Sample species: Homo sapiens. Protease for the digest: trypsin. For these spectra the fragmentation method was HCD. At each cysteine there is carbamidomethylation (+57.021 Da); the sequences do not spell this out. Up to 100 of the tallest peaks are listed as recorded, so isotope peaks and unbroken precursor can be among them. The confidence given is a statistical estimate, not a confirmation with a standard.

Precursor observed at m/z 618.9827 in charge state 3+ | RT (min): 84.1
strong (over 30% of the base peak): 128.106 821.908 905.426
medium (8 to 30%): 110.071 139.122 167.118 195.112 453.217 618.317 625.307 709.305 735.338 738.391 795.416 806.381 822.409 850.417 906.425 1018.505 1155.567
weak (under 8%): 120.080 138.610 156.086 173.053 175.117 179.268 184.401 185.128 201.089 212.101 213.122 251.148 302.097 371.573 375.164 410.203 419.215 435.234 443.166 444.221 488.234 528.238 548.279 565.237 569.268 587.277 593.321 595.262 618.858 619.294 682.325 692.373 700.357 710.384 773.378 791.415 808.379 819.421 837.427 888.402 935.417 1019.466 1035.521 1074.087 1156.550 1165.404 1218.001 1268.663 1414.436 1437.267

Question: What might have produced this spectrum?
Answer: (ac)-LGPNYLHIPVNCPYR (confidence 99%)

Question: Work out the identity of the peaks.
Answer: 905.426 [y7], 128.106 [a1], 821.908 [y13²⁺], 850.417 [y14²⁺], 195.112 [b2-H2O], 822.409 [y13²⁺ M+1], 1155.567 [y9], 1018.505 [y8], 625.307 [int PNYLH], 709.305 [y5], 453.217 [y7²⁺], 110.071 [imm. H], 738.391 [int PNYLHI], 906.425 [y7 M+1], 213.122 [b2], 837.427 [b7], 773.378 [y12²⁺], 587.277 [b5], 435.234 [y3], 375.164 [int PNY], 251.148 [int LH], 185.128 [a2], 419.215 [b7²⁺], 595.262 [y4], 175.117 [y1], 808.379 [y6], 212.101 [int PN], 700.357 [b6], 1268.663 [y10], 569.268 [b5-H2O], 888.402 [y7-NH3]